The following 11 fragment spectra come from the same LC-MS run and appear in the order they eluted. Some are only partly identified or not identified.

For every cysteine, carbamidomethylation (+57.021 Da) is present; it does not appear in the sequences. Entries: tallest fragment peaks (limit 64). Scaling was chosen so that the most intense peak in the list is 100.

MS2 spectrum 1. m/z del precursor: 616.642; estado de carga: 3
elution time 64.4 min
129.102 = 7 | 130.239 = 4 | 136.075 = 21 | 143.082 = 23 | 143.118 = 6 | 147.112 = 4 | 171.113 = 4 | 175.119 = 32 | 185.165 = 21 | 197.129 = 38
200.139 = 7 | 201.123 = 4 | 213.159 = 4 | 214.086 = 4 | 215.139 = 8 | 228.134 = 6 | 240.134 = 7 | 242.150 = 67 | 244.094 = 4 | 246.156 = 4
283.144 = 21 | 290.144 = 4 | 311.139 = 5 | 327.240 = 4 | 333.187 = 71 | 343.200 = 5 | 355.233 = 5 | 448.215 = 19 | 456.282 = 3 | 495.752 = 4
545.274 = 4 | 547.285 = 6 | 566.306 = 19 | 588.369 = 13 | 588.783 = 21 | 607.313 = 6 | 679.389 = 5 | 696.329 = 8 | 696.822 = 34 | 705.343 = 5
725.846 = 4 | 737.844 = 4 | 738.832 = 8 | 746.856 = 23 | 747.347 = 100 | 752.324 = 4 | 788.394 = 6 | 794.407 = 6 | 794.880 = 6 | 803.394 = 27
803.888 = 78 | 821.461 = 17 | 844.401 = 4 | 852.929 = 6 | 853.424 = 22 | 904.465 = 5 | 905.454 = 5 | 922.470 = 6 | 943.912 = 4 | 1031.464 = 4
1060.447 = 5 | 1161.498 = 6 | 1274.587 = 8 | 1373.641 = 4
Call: AAVLTSEGERESAVN(deam)SAR (99%)
Matched peaks: y1 +R 175.119, y2 +A 246.156, y3 +S 333.187, y4 +N(deam) 448.215, y5 +V 547.285, y9++ 495.752, y11++ +GE 588.783, y13++ +SE 696.822, y14++ +T 747.347, y15++ +L 803.888, y16++ +V 853.424, b2 +AA 143.082, b3 +V 242.150, b4 +L 355.233, b5 +T 456.282, y14-NH3++ 738.832, y15-H2O++ 794.880, a4 327.240, int AV-CO 143.118, int AV 171.113, int VL-CO 185.165, int LT-H2O 197.129, int VL 213.159, int LT 215.139

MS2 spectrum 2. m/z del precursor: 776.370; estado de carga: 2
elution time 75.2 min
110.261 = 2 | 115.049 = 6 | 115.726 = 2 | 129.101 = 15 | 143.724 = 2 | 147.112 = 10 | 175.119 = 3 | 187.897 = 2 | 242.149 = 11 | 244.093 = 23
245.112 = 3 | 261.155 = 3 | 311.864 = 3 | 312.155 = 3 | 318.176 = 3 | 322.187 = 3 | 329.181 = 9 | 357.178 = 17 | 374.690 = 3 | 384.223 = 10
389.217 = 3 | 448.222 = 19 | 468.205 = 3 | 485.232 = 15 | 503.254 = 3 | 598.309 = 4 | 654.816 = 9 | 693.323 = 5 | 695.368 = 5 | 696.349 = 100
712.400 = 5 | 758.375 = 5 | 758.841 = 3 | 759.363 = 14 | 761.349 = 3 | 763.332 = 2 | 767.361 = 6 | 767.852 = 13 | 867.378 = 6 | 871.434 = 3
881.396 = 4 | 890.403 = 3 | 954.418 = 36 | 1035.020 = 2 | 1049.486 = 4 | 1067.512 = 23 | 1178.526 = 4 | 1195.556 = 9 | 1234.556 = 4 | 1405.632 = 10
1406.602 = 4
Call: GQLDALSSM(ox)VSDANK (75%)
Matched peaks: y1 +K 147.112, y2 +N 261.155, y8 867.378, y9 +S 954.418, y10 +L 1067.512, b5 485.232, b6 +L 598.309, b14 1405.632, y1-H2O 129.101, y7-NH3 763.332, y10-H2O 1049.486, b5-NH3 468.205, precursor-H2O++ 767.361, precursor-NH3++ 767.852, int QLD 357.178

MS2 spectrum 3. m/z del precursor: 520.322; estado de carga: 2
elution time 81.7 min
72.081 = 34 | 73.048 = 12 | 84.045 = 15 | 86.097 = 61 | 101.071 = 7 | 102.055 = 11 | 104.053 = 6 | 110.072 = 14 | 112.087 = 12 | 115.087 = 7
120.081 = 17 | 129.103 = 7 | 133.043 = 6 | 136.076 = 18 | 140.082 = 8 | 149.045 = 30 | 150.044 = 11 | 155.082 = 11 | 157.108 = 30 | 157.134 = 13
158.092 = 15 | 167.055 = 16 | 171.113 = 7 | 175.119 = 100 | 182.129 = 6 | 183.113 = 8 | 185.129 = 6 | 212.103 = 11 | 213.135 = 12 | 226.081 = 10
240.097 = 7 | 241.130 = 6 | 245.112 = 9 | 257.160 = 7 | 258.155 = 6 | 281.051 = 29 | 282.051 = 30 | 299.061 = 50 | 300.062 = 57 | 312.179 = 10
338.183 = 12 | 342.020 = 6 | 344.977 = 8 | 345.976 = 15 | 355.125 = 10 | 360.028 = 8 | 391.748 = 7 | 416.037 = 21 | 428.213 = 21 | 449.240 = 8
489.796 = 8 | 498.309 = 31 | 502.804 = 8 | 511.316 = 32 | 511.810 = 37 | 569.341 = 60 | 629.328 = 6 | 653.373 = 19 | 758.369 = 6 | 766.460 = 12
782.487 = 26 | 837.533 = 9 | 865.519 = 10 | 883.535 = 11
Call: RTPLANLVR (30%) or RTPLANIVR (30%) or RTPIANLVR (30%)
Matched peaks (top candidate): y1 +R 175.119, y7 782.487, y7++ 391.748, y8 +T 883.535, b2 +RT 258.155, b6 653.373, b7 +L 766.460, b8 +V 865.519, y1-H2O 157.108, y1-NH3 158.092, y2-NH3 257.160, b2-NH3 241.130, b3-NH3 338.183, a8 837.533, precursor-H2O++ 511.316, precursor-NH3++ 511.810, imm V 72.081, imm L/I 86.097, imm R-NH3 112.087

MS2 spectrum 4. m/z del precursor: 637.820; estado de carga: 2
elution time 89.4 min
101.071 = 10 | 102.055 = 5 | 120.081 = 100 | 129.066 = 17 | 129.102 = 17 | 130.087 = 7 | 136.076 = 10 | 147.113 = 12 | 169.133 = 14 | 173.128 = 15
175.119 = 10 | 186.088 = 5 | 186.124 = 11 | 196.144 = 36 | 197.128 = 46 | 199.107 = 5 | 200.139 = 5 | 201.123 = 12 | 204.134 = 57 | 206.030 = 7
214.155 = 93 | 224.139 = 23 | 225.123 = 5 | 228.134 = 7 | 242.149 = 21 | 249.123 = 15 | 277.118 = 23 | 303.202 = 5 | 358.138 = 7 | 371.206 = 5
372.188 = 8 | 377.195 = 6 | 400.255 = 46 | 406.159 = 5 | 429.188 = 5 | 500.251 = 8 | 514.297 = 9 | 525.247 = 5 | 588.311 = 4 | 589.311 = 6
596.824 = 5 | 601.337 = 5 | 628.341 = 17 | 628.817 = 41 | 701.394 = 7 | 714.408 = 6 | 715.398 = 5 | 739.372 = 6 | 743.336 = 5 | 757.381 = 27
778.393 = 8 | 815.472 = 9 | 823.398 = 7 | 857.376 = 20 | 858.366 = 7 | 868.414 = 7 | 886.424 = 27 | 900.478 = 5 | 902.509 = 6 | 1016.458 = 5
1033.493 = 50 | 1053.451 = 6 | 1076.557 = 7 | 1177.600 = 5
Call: no reliable match

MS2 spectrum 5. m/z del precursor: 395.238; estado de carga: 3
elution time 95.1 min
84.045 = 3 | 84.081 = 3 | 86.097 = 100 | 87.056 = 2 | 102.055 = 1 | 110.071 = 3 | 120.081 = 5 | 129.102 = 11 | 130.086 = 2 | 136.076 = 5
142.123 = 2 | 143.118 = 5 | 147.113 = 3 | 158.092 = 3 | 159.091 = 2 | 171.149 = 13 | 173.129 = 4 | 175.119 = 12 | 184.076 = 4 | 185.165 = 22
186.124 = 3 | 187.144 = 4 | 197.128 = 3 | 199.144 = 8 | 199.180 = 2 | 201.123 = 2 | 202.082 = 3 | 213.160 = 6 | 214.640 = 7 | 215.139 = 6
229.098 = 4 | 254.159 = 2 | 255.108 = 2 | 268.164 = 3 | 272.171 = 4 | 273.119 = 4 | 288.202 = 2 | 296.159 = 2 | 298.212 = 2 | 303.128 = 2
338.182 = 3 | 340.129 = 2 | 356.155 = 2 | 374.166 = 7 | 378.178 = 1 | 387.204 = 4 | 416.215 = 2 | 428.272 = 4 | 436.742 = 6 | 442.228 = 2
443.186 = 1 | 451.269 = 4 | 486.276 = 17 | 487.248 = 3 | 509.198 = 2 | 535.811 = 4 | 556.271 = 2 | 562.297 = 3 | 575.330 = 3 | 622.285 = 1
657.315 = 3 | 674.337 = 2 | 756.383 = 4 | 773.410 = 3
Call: LVVVVMDRPR (99%)
Matched peaks: y1 +R 175.119, y2 +P 272.171, y3 +R 428.272, y3++ 214.640, y5 +MD 674.337, y6 +V 773.410, y6++ 387.204, y7++ +V 436.742, y8++ +V 486.276, y9++ +V 535.811, b2 +LV 213.160, y1-NH3 158.092, y2-H2O 254.159, y5-NH3 657.315, y6-NH3 756.383, a2 185.165, int VV-CO 171.149, int VV 199.144, int VVV 298.212, imm L/I 86.097

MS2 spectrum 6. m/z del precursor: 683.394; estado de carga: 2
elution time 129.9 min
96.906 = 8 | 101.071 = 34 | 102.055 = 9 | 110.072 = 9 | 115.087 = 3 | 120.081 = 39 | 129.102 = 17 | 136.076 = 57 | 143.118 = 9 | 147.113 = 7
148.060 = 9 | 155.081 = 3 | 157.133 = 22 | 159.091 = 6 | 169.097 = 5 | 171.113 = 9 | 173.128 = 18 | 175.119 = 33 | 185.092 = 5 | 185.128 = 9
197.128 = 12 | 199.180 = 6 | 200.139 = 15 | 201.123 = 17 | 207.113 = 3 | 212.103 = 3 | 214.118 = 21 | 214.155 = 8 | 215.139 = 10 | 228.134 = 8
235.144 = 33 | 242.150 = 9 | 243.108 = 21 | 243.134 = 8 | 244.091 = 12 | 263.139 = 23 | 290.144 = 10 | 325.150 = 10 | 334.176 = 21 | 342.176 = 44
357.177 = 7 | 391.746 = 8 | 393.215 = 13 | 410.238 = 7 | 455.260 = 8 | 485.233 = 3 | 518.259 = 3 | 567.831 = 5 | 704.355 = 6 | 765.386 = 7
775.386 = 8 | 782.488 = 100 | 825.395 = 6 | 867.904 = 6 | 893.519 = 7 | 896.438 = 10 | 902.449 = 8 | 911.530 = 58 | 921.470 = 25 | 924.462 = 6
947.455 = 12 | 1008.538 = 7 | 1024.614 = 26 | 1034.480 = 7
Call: VNQIEPALNVIR (80%)
Matched peaks: y1 +R 175.119, y7 782.488, y7++ 391.746, y8 +E 911.530, y9 +I 1024.614, b2 +VN 214.118, b3 +Q 342.176, b4 +I 455.260, y8-H2O 893.519, y10-H2O++ 567.831, b3-NH3 325.150, int NQIE 485.233, imm Q 101.071, imm E 102.055

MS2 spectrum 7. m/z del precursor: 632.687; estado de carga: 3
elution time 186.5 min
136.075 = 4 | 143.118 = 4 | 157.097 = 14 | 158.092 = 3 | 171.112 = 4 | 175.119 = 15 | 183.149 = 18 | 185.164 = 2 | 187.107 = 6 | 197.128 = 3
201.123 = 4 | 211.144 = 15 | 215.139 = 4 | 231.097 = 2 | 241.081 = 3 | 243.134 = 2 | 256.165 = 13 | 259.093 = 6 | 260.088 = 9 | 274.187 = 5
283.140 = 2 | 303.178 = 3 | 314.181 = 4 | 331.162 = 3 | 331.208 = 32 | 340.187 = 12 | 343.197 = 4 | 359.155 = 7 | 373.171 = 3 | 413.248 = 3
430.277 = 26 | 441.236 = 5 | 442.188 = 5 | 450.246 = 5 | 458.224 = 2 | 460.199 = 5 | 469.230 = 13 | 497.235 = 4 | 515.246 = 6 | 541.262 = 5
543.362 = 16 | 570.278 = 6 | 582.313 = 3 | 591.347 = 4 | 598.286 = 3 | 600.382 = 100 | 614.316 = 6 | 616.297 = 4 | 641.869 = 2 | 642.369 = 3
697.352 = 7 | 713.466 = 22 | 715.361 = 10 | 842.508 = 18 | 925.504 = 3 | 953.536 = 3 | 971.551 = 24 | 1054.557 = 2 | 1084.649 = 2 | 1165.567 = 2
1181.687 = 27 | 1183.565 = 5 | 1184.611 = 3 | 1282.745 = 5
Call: GVVSGDVTPIEEIGLVGVR (99%)
Matched peaks: y1 +R 175.119, y2 +V 274.187, y3 +G 331.208, y4 +V 430.277, y5 +L 543.362, y6 +G 600.382, y7 +I 713.466, y8 +E 842.508, y9 +E 971.551, y11 +PI 1181.687, y11++ 591.347, y12 +T 1282.745, y12++ 641.869, b2 +GV 157.097, b3 +V 256.165, b4 +S 343.197, b6 +GD 515.246, b7 +V 614.316, b8 +T 715.361, b10 +PI 925.504, y1-NH3 158.092, y3-NH3 314.181, y4-NH3 413.248, y9-H2O 953.536, b6-H2O 497.235, b8-H2O 697.352, b12-H2O 1165.567, int IG-CO 143.118, int IG 171.112, int PI-CO 183.149, int VS 187.107, int VT 201.123, int PI 211.144, int IE-CO 215.139, int EE-CO 231.097, int EE-H2O 241.081, int IE 243.134, int EE 259.093, int SGD 260.088, int PIE 340.187, int VSGD 359.155, int GDVT 373.171, int TPIE 441.236, int PIEE 469.230, int PIEEI 582.313, y12++ isotope 642.369

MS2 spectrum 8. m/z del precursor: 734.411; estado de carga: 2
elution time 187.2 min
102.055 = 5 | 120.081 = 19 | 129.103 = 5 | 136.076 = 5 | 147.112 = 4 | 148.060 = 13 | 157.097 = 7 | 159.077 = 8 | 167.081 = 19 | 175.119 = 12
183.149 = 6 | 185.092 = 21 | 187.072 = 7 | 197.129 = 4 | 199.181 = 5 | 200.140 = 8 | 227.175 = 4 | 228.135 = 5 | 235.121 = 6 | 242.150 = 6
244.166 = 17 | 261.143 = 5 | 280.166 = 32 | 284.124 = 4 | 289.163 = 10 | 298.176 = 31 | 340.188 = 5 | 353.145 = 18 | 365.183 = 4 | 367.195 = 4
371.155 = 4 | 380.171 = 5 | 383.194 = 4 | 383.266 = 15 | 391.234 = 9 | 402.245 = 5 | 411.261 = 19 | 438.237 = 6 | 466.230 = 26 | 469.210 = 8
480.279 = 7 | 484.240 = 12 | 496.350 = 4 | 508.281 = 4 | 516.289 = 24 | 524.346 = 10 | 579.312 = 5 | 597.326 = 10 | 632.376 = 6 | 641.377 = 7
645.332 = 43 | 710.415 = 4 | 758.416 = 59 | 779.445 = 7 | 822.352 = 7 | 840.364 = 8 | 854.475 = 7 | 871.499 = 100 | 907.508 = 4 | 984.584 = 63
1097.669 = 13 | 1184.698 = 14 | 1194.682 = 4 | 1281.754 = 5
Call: unidentified

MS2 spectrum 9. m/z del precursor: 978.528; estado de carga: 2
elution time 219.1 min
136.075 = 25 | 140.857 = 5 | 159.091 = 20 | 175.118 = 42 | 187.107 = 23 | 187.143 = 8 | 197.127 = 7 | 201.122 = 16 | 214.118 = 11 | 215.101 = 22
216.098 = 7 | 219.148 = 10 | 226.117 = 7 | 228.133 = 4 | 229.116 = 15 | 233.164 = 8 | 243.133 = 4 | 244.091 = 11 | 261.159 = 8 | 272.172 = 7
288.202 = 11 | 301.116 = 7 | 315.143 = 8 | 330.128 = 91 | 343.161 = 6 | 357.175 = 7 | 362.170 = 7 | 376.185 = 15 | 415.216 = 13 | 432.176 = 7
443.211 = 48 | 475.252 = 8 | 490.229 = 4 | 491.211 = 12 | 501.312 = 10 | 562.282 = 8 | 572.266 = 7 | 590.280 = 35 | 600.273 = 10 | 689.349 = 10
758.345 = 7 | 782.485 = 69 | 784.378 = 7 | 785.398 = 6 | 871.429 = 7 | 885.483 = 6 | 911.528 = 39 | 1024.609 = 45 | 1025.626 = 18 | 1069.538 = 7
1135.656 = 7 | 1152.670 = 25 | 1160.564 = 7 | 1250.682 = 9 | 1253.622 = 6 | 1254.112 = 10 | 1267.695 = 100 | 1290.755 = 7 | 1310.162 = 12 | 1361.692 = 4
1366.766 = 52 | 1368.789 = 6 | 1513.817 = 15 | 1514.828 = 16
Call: DVDLFVN(deam)QIEPALNVIR (99%)
Matched peaks: y1 +R 175.118, y2 +I 288.202, y4 +NV 501.312, y7 +PAL 782.485, y8 +E 911.528, y9 +I 1024.609, y10 +Q 1152.670, y11 +N(deam) 1267.695, y12 +V 1366.766, y13 +F 1513.817, b2 +DV 215.101, b3 +D 330.128, b4 +L 443.211, b5 +F 590.280, b6 +V 689.349, b5-H2O 572.266, a2 187.107, a4 415.216, a5 562.282, int DL-CO 201.122, int NV 214.118, int N(deam)Q-CO 216.098, int LN 228.133, int DL 229.116, int LF-CO 233.164, int IE 243.133, int N(deam)Q 244.091, int LF 261.159, int VN(deam)Q 343.161, int N(deam)QI 357.175, int FVN(deam) 362.170, int DLF 376.185, int VDLF 475.252, int FVN(deam)Q 490.229, y13 isotope 1514.828

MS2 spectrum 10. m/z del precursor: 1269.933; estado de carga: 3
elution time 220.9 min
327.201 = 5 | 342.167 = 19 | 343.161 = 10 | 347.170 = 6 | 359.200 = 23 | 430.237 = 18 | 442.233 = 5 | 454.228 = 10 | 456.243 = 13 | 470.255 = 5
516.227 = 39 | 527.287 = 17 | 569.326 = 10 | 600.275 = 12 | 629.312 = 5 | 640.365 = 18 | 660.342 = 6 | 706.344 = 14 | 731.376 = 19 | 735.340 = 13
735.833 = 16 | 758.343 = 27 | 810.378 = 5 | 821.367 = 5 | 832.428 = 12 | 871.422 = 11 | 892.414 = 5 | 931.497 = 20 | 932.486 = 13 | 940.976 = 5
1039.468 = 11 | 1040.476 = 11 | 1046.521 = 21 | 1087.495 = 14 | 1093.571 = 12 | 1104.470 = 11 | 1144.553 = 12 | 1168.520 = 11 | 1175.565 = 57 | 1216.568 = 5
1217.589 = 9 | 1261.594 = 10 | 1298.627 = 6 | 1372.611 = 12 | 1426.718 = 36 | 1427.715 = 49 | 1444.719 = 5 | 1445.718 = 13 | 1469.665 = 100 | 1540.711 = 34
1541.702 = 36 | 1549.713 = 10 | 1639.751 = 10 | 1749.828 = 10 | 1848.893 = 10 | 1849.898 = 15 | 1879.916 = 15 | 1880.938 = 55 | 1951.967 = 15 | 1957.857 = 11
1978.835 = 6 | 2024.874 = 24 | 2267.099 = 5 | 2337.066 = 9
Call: no reliable match

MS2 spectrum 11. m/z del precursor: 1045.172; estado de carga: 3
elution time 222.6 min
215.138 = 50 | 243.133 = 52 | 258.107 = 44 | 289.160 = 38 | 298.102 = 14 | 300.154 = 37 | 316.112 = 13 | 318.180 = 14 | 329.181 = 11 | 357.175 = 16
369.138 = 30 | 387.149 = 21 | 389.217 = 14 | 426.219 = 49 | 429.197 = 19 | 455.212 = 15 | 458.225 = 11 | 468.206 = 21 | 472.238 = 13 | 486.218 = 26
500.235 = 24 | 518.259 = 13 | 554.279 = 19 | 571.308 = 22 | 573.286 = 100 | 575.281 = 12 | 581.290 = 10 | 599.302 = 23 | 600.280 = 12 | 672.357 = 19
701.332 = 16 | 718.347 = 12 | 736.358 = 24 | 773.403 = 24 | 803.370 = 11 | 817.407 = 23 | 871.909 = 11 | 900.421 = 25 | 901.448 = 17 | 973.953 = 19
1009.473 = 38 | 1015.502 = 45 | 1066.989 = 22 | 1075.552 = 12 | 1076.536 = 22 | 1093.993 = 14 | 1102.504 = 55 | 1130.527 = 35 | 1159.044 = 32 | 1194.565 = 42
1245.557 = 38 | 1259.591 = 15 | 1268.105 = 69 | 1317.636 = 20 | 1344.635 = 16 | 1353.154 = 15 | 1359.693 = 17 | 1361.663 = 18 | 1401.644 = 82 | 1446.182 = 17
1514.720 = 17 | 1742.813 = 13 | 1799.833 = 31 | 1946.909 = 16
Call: unknown

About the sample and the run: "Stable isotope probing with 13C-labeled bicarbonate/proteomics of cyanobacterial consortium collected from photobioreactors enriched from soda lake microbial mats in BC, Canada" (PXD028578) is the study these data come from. The sample material stems from Phormidium sp. OSCR. The proteins underwent trypsin digestion. Fragmentation was carried out by HCD, with Q Exactive as the instrument.